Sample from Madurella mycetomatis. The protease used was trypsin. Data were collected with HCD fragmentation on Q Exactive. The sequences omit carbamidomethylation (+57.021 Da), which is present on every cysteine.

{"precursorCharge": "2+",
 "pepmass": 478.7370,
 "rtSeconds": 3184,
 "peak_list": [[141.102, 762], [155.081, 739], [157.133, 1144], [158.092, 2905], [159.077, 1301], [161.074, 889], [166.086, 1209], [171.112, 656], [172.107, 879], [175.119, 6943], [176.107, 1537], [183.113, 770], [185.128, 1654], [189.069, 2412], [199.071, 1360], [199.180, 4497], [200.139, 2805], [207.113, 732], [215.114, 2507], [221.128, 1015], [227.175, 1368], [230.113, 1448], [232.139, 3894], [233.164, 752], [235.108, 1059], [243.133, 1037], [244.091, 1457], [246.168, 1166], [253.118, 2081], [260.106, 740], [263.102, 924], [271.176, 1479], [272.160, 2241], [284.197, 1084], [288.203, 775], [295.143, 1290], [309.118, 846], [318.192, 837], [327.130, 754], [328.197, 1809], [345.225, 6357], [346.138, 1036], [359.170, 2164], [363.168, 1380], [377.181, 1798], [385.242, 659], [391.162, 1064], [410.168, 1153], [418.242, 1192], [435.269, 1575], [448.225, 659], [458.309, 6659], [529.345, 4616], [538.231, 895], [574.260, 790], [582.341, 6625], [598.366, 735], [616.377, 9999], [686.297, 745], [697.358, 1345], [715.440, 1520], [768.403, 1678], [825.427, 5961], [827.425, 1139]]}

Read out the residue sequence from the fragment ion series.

The precursor m/z of 478.7370 at charge 2+ translates to a neutral mass of 955.459 Da.

y ions, from the C-terminus, starting at water plus a proton (19.018):
y1 175.119: +156.101 = R
y2 288.203: +113.084 = L/I
y3 435.269: +147.066 = F
y4 582.341: +147.072 = F
y5 697.358: +115.017 = D
y6 768.403: +71.045 = A
y7 825.427: +57.024 = G
Remainder from the last y ion to MH+: 131.04 = M

b-ion ladder, read starting at the N-terminus, from a single proton (1.007):
b2 189.069: +188.062 = a gap (could be G + M, or S + T, in either order)
b3 260.106: +71.037 = A

The match is MGADFFIR (calculated mass 955.459 Da). The steps do not tell L from I, so the letters chosen there are not shown by the ladders.

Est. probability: 0.99
Ion assignments: 175.12 (y1); 288.20 (y2); 435.27 (y3); 582.34 (y4); 697.36 (y5); 768.40 (y6); 825.43 (y7); 189.07 (b2); 260.11 (b3); 158.09 (y1-NH3); 271.18 (y2-NH3); 418.24 (y3-NH3); 161.07 (a2); 244.09 (int. GAD); 391.16 (int. GADF); 410.17 (int. DFF)